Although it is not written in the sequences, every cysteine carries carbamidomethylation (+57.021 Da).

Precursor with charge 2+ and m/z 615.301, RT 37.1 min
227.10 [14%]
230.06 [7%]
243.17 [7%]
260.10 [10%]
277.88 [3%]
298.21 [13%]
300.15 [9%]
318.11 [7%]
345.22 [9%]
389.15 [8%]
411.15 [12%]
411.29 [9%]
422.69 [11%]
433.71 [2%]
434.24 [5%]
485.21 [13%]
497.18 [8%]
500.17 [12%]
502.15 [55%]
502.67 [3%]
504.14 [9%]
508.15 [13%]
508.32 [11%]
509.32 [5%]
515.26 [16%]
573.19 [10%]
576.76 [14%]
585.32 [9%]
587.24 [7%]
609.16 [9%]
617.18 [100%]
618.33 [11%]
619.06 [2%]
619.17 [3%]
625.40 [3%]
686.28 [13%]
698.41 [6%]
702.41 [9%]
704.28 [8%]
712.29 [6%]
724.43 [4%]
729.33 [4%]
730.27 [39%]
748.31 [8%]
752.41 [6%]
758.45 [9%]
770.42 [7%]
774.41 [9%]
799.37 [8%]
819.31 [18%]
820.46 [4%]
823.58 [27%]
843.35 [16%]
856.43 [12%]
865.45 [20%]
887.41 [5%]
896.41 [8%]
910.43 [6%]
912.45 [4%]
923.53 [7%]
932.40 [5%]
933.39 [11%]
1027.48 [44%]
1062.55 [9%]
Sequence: ALIIDPECDIA
Match confidence: secure
Modified residues: only the fixed ones; Elemental formula: C53H88N12O19S; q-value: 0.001; Organism: Periconia digitata; Precursor neutral mass: 1228.587 Da; Order not fixed by the main ion series: A1-I3, P6-E7, I10-A11
Labelled peaks:
704.28,y6
819.31,y7
932.40,y8
298.21,b3
411.29,b4
752.41,b7
912.45,b8
1027.48,b9
300.15,y3-H2O
686.28,y6-H2O
508.32,b5-H2O

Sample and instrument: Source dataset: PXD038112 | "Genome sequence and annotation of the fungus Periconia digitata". The sample was taken from Periconia digitata. Experimental condition: strain: Y3 (CNCM I-4278); material: mycelium. Protease: trypsin. Measured on timsTOF Pro.